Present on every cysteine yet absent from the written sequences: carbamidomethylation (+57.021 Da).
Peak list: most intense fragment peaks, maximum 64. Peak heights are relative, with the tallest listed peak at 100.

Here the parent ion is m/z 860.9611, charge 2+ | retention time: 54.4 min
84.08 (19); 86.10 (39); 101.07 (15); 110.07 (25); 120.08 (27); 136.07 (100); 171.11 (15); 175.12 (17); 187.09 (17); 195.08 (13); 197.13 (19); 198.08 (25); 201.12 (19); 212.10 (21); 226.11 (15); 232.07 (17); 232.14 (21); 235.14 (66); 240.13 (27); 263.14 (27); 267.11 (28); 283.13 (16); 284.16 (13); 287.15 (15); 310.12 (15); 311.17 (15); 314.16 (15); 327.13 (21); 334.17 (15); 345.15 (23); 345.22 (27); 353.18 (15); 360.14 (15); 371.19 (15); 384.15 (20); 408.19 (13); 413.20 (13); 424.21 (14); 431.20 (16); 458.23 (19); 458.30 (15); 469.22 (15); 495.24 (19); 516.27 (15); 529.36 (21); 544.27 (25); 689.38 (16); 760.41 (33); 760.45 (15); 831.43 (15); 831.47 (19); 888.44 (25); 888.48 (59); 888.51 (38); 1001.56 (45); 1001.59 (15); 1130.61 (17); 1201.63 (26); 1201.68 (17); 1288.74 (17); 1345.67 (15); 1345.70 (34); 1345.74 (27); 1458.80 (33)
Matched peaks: {"y1": 175.12, "y3": 345.22, "y4": 458.30, "y6": 689.38, "y7": 760.41, "y9": 888.48, "y10": 1001.56, "y11": 1130.61, "y12": 1201.63, "y14": 1345.70, "y15": 1458.80, "b2": 263.14, "a2": 235.14, "internal GAAC": 360.14, "Imm-L/I": 86.10, "Imm-Y": 136.07}
Suggested sequence: VYLGSAELGAACALLGR
Certainty: 99%
Modifications: only the fixed ones
Elemental formula: C75H125N21O23S
Precursor error: +5.7 ppm
Source protein: Aconitate hydratase B (acnB, P56418)
Position in protein: 800-816
Taxon: Helicobacter pylori
Measured neutral mass: 1719.908 Da
Order not fixed by the main ion series: V1-Y2, G4-S5, G9-A10, C12-A13, L15-G16

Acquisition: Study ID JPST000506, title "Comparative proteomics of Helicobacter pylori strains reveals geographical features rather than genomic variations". Recorded for this sample: organism: Helicobacter pylori. Proteins were digested with trypsin.